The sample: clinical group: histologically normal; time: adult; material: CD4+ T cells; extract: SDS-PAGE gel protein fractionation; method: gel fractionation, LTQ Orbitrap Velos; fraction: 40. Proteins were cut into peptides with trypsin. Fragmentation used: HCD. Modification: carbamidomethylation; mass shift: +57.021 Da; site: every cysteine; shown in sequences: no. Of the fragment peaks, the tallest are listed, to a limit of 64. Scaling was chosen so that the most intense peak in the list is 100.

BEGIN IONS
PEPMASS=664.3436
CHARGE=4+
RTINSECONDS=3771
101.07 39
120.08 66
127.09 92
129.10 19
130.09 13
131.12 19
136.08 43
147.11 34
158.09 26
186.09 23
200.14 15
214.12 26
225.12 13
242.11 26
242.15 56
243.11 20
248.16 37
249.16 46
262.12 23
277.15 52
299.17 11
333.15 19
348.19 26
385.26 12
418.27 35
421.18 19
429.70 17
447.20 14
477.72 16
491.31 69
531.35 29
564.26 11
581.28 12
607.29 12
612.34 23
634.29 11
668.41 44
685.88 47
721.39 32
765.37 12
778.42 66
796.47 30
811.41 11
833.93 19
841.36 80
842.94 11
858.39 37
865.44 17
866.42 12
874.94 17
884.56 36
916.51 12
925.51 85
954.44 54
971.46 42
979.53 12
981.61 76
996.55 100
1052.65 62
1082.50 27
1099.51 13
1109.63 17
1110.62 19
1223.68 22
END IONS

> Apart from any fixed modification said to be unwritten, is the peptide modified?
Yes. What should be reported: carbamylation on the N-terminus.

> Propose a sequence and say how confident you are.
(+43.01)-KSNAHYNLQNAFNLAEQHLGLTK
Estimated probability: 99%

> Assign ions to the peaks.
147.11 [y1] | 248.16 [y2] | 418.27 [y4] | 531.35 [y5] | 668.41 [y6] | 796.47 [y7] | 925.51 [y8] | 996.55 [y9] | 1109.63 [y10] | 1223.68 [y11] | 612.34 [y11++] | 685.88 [y12++] | 721.39 [y13++] | 778.42 [y14++] | 581.28 [b5] | 858.39 [b7] | 429.70 [b7++] | 971.46 [b8] | 607.29 [b10++] | 765.37 [b20+++] | 129.10 [y1-H2O] | 130.09 [y1-NH3] | 979.53 [y9-NH3] | 833.93 [y15-NH3++] | 242.11 [b2-NH3] | 564.26 [b5-NH3] | 841.36 [b7-NH3] | 421.18 [b7-NH3++] | 954.44 [b8-NH3] | 477.72 [b8-NH3++] | 1082.50 [b9-NH3] | 634.29 [b11-NH3++] | 158.09 [int(NA-CO)] | 186.09 [int(NA)] | 242.15 [int(LQ)] | 243.11 [int(QN)] | 262.12 [int(FN)] | 299.17 [int(NLA)] | 333.15 [int(NAF)] | 447.20 [int(NAFN)] | 101.07 [Q immonium] | 120.08 [F immonium] | 136.08 [Y immonium] | 1110.62 [y10 isotope]

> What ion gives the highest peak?
The peak at m/z 996.55 is the ion y9, which here means the last 9 residues (AEQHLGLTK), charge 1+.

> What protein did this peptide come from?
Spectrin beta chain, non-erythrocytic 1 (SPTBN1, Q01082), residues 227 to 249.